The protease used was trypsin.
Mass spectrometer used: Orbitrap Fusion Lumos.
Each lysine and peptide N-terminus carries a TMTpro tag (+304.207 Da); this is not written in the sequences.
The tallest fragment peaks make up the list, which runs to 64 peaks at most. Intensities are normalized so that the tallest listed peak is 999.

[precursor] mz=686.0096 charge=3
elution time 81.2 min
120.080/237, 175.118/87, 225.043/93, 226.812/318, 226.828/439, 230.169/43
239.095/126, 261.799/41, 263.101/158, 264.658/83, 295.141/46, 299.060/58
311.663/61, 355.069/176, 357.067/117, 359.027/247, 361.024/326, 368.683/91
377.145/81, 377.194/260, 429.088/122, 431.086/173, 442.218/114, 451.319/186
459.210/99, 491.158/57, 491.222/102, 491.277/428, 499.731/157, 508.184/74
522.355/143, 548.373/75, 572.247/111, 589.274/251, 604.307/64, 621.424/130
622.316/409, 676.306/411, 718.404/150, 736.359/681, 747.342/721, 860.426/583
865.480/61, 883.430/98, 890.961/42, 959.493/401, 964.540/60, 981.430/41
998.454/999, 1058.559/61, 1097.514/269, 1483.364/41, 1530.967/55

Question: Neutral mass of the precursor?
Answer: 2055.007 Da, the result of (m/z minus 1.00728) times 3.

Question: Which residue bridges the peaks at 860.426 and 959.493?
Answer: The match is valine (V): gap 99.067, residue mass 99.068.

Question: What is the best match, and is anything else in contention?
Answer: GEMNFDVVIASPDAMR, probability 99%

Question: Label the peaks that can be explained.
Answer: 120.080 = imm(F) | 175.118 = y1 | 263.101 = int FD | 295.141 = y5^2+ | 377.145 = int NFD | 377.194 = y3 | 491.277 = b2 | 508.184 = int MNFD | 572.247 = y5-NH3 | 589.274 = y5 | 604.307 = b3-H2O | 622.316 = b3 | 676.306 = y6 | 736.359 = b4 | 747.342 = y7 | 860.426 = y8 | 883.430 = b5 | 959.493 = y9 | 981.430 = b6-NH3 | 998.454 = b6 | 1058.559 = y10 | 1097.514 = b7

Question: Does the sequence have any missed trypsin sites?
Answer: Missed sites: 0.

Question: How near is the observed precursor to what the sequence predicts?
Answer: A theoretical m/z of 686.0103 puts the error at -1.0 ppm.

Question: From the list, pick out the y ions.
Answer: y1, y3, y5, y6, y7, y8, y9 and y10.

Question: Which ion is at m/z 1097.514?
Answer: The peak at m/z 1097.514 is b7: the first 7 residues (GEMNFDV), charge 1+.